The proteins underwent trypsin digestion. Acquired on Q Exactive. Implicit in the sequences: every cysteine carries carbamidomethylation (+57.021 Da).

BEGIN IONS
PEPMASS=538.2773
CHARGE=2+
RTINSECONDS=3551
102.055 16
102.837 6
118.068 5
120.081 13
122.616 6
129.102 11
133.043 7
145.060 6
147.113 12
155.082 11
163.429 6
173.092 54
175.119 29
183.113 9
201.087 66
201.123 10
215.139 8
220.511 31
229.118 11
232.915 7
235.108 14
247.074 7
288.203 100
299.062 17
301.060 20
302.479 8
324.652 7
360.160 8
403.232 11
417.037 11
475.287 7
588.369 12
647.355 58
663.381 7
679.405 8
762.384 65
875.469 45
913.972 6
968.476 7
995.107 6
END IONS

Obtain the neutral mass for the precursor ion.
1074.540 Da, from (m/z − 1.00728) × 2.

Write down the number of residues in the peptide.
Its length is 9 residues.

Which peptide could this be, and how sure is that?
* AEIDMLDIR - near certain

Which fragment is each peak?
y1+ +R (175.119), y2+ +I (288.203), y3+ +D (403.232), y5+ +ML (647.355), y6+ +D (762.384), y7+ +I (875.469), b2+ +AE (201.087), a2+ (173.092), internal ID-CO (201.123), internal ID (229.118), internal DM (247.074), internal IDM (360.160), E immonium (102.055)